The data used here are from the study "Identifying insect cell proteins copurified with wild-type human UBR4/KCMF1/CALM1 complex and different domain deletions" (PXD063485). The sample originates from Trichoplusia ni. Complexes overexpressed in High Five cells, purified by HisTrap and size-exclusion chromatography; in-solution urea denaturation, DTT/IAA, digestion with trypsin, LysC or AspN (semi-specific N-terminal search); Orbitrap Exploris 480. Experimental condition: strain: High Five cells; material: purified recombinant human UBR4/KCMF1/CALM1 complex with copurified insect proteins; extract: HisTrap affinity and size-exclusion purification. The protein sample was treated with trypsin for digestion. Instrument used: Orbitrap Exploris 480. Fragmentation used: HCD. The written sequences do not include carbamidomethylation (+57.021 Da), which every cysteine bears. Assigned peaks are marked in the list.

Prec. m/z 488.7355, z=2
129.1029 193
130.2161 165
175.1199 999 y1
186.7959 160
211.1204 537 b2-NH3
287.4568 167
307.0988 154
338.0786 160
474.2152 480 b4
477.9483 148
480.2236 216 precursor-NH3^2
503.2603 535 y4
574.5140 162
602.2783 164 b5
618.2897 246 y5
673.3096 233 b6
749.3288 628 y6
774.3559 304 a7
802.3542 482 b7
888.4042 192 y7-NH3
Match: ARMDQAER - firm
Modifications: none
Molecular formula: C37H65N15O14S
Theoretical neutral mass: 975.4556 Da
Bonds covered: 6 of 7
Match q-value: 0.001
Protein: Eukaryotic translation initiation factor 3 subunit M (LOC113508254, A0A7E5X1G5)
Residues: 324-331
Organism: Trichoplusia ni
Order not fixed by the main ion series: A1-R2